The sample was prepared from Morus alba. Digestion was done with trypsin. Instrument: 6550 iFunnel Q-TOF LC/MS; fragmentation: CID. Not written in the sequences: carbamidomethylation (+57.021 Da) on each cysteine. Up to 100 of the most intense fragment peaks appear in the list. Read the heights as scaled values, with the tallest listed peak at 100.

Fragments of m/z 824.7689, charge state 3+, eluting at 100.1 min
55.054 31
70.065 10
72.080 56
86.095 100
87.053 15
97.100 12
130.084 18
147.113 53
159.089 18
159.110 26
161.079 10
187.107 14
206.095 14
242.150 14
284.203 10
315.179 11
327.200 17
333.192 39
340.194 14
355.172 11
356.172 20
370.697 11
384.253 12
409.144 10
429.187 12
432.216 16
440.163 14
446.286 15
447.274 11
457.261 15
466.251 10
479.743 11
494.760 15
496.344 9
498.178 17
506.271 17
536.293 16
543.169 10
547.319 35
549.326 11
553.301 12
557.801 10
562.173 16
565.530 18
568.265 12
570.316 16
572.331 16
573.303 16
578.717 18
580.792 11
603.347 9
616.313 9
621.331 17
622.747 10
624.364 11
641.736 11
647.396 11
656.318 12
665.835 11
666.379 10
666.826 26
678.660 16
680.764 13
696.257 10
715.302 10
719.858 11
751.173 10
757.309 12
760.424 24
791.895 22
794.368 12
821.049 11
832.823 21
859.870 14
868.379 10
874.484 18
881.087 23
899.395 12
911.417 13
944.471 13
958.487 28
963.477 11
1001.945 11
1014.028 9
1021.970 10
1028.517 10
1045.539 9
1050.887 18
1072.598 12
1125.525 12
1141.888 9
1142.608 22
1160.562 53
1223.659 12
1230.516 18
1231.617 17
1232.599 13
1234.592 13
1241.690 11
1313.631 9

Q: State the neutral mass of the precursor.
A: 2471.285 Da; that is (m/z − 1.00728) times 3.

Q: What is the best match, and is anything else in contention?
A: VSWSLTGNLLAVADGNNNVTLWK (near certain, 99%)

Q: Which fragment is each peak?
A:
* 72.08 = V immonium
* 86.10 = L/I immonium
* 130.08 = y1-NH3
* 147.11 = y1
* 159.09 = W immonium
* 159.11 = a2
* 187.11 = b2
* 242.15 = int AVA
* 315.18 = y2-H2O
* 333.19 = y2
* 355.17 = b3-H2O
* 494.76 = y8^2
* 547.32 = y4
* 573.30 = b5
* 580.79 = y10^2
* 616.31 = y11^2
* 665.84 = y12^2
* 760.42 = y6
* 874.48 = y7
* 958.49 = b9
* 1028.52 = y9-NH3
* 1045.54 = y9
* 1142.61 = b11
* 1160.56 = y10
* 1223.66 = b12-H2O
* 1231.62 = y11
* 1241.69 = b12
* 1313.63 = y12-NH3

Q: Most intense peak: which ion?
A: m/z 86.095 is assigned as L/I immonium, that is, the immonium ion of leucine or isoleucine.

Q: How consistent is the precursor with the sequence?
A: By calculation the m/z is 824.7676, which means an error of +1.6 ppm.

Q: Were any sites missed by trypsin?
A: No, none.

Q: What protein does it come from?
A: Protein SEC13-like protein (L484_011593, W9RKQ3, Morus notabilis), residues 265 to 287; it is shared, with other genes numbering 1.